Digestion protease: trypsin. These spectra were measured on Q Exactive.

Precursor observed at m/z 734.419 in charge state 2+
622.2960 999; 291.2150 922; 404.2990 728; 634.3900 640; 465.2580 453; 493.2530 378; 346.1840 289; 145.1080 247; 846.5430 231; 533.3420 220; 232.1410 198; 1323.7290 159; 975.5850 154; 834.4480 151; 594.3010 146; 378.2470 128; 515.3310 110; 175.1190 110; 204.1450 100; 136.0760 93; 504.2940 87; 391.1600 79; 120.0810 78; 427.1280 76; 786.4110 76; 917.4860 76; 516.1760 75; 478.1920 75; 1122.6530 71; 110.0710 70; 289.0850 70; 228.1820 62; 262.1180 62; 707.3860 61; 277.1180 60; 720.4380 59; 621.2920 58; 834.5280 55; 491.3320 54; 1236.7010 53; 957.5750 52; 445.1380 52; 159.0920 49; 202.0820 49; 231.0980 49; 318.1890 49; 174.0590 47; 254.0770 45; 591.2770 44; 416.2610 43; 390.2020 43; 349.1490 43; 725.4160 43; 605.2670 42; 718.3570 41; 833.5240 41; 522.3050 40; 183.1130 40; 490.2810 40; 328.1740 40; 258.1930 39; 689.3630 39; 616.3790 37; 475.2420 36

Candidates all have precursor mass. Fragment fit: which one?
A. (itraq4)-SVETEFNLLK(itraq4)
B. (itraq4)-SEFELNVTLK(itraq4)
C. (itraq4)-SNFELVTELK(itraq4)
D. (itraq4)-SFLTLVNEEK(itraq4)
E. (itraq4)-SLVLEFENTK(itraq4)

Answer: C

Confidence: 0.99
Assignments: 622.2960 is b4; 291.2150 is y1; 404.2990 is y2; 634.3900 is y4; 465.2580 is a3; 493.2530 is b3; 346.1840 is b2; 145.1080 is intact tag; 846.5430 is y6; 533.3420 is y3; 232.1410 is b1; 975.5850 is y7; 834.4480 is b6; 594.3010 is a4; 515.3310 is y3-H2O; 204.1450 is a1; 391.1600 is int(NFE); 120.0810 is immonium F; 917.4860 is b7-H2O; 1122.6530 is y8; 262.1180 is int(NF); 277.1180 is int(FE); 1236.7010 is y9; 957.5750 is y7-H2O; 231.0980 is int(TE); 318.1890 is a2; 390.2020 is int(FEL); 725.4160 is p-H2O++; 605.2670 is b4-NH3; 718.3570 is b5-NH3; 328.1740 is b2-H2O; 616.3790 is y4-H2O; 475.2420 is b3-H2O